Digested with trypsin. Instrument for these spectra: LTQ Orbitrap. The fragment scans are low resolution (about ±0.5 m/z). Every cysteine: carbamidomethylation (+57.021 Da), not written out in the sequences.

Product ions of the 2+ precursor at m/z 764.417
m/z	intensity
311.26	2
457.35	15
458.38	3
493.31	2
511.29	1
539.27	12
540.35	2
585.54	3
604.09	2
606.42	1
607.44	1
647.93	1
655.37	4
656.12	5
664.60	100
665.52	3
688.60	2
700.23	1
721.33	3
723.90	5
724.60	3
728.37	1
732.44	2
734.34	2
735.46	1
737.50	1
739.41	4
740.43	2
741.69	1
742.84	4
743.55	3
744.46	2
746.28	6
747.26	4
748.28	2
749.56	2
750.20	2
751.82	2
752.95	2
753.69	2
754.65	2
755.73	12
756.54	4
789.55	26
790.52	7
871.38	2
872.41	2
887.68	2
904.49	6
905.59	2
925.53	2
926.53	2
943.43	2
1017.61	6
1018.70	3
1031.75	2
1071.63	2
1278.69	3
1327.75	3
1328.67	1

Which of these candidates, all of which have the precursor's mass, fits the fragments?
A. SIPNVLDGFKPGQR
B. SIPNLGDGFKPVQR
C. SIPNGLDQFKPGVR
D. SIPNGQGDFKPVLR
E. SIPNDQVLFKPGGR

Answer: A
b and y ions that find a matching peak: 13 for A, 4 for B, 3 for C, 3 for D and 5 for E.

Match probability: 0.99
Fragment assignments: y12^2+ at 664.60; y7 at 789.55; y4 at 457.35; parent-H2O^2+ at 755.73; y7 isotope at 790.52; y9 at 1017.61; y8 at 904.49; b7 at 739.41; y12-H2O^2+ at 655.37; y5 at 585.54; y4 isotope at 458.38; y12 at 1327.75; y9 isotope at 1018.70; b7 isotope at 740.43; b10 at 1071.63; y8 isotope at 905.59; y6 at 732.44; y12 isotope at 1328.67